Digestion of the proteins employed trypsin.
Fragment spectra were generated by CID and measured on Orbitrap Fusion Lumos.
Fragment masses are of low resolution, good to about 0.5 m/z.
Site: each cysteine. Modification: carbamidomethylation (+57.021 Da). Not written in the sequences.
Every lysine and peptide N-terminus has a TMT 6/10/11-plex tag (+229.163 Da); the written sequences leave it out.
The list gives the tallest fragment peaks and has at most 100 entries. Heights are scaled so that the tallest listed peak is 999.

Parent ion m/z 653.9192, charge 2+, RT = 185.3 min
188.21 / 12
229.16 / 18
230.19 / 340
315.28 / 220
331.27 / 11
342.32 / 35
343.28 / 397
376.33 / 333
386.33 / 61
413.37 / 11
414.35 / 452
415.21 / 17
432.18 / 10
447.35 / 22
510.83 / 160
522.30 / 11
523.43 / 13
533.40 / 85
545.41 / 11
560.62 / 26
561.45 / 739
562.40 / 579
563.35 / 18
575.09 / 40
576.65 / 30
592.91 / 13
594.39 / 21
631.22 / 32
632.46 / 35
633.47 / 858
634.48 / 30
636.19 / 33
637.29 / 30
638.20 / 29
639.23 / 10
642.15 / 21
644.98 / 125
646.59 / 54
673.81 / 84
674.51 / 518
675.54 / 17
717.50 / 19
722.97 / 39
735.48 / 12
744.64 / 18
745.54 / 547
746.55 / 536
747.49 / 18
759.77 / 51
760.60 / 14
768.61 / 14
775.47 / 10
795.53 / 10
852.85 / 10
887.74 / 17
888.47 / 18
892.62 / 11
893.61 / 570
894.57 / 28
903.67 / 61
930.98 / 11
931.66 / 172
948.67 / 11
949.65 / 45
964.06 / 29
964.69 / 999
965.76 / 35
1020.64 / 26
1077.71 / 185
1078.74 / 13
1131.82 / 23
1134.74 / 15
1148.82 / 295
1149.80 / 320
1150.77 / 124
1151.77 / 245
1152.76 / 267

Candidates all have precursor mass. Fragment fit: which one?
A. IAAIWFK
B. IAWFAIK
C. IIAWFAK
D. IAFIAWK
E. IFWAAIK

Choice D, IAFIAWK. For the b and y ions, the match counts are 8 for A, 9 for B, 6 for C, 13 for D and 7 for E.

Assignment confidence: very high
Ions assigned: 376.33 -> y1; 633.47 -> y3; 746.55 -> y4; 893.61 -> y5; 447.35 -> y5(2+); 964.69 -> y6; 343.28 -> b1; 414.35 -> b2; 561.45 -> b3; 674.51 -> b4; 745.54 -> b5; 931.66 -> b6; 315.28 -> a1; 386.33 -> a2; 533.40 -> a3; 646.59 -> a4; 903.67 -> a6; 644.98 -> parent-18(2+); 415.21 -> b2 13C; 634.48 -> y3 13C; 675.54 -> b4 13C; 747.49 -> y4 13C; 894.57 -> y5 13C; 965.76 -> y6 13C